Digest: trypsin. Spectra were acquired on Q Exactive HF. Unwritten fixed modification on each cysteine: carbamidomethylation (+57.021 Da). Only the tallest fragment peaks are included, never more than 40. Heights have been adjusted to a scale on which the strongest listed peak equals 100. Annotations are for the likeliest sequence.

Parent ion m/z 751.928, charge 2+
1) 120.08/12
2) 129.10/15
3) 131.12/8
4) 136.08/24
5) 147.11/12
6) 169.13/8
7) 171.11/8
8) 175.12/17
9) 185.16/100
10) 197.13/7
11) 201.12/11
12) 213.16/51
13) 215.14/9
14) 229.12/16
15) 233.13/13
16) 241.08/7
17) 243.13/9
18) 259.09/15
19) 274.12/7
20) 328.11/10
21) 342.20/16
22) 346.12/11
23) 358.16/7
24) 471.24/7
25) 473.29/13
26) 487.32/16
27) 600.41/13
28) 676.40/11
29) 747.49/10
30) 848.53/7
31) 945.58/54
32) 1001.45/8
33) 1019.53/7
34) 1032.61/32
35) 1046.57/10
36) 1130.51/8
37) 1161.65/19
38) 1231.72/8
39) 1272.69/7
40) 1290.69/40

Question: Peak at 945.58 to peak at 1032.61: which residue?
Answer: A gap of 87.03 fits serine (S), residue mass 87.03.

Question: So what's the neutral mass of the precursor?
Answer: That works out to 1501.841 Da: (m/z − 1.00728) × 2.

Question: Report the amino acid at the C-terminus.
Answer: Lysine, written K.

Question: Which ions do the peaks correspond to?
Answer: 147.11 (y1 +K) | 487.32 (y4 +NLL) | 600.41 (y5 +I) | 848.53 (y7 +TF) | 945.58 (y8 +P) | 473.29 (y8 2+) | 1032.61 (y9 +S) | 1161.65 (y10 +E) | 1290.69 (y11 +E) | 213.16 (b2 +LV) | 342.20 (b3 +E) | 471.24 (b4 +E) | 129.10 (y1-H2O) | 1272.69 (y11-H2O) | 185.16 (a2) | 201.12 (int. VE-CO) | 229.12 (int. VE) | 241.08 (int. EE-H2O) | 259.09 (int. EE) | 328.11 (int. EES-H2O) | 346.12 (int. EES) | 358.16 (int. VEE) | 120.08 (immonium F)

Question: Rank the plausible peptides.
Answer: LVEESPTFINLLK
Estimated confidence: 99%